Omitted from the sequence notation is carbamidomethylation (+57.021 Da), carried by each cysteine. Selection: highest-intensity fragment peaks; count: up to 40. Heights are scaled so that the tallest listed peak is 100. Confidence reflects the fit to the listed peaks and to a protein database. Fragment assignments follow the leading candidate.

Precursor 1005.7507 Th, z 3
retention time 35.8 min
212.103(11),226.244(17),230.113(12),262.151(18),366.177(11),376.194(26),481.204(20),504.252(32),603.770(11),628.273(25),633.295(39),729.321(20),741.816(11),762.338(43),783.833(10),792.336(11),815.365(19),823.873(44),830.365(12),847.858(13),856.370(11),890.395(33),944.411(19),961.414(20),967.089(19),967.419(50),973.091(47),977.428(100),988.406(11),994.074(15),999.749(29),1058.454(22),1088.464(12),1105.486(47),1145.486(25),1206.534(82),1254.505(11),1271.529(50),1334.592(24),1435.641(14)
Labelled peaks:
- y2 +SR, 262.15
- y3 +N, 376.19
- y4 +Q, 504.25
- y5 +E, 633.30
- y6 +E, 762.34
- y7 +Q, 890.40
- y8 +S, 977.43
- y9 +Q, 1105.49
- y10 +T, 1206.53
- y10(2+), 603.77
- y11 +Q, 1334.59
- y12 +T, 1435.64
- y14(2+) +PN, 823.87
- b3 +LDH, 366.18
- b4 +D, 481.20
- b5 +F, 628.27
- b6 +T, 729.32
- b7 +T, 830.37
- b8 +N, 944.41
- b9 +N, 1058.45
- b10 +S, 1145.49
- y9-NH3, 1088.46
- y14-NH3(2+), 815.37
- b12-H3PO4, 1271.53
- b14-H3PO4(2+), 741.82
- b15-H3PO4(2+), 792.34
- b16-H3PO4(2+), 856.37
- precursor-H3PO4(3+), 973.09
- precursor-H2O(3+), 999.75
- internal-PN, 212.10
- internal-TQ, 230.11
Peptide: LDHDFTTNNSGS[+79.9663]PNTQTQSQEEQNSR
Assignment confidence: 0.90
Alternative assignments: LDHDFTTNNS[+79.9663]GSPNTQTQSQEEQNSR 0.05
PTMs: phosphorylation on S12; Elemental formula: C116H180N39O54P; Mass error: +0.9 ppm; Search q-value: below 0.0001; From protein: AT-hook motif nuclear-localized protein 15 (AHL15, Q9M2S3); Position in protein: 46-71; Protein's organism: Arabidopsis thaliana; Observed mass: 3014.230 Da

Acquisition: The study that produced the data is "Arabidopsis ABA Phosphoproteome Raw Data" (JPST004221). The sample was sourced from Arabidopsis thaliana. Digestion: trypsin. The fragmentation method was HCD, and the measurements were made on Q Exactive.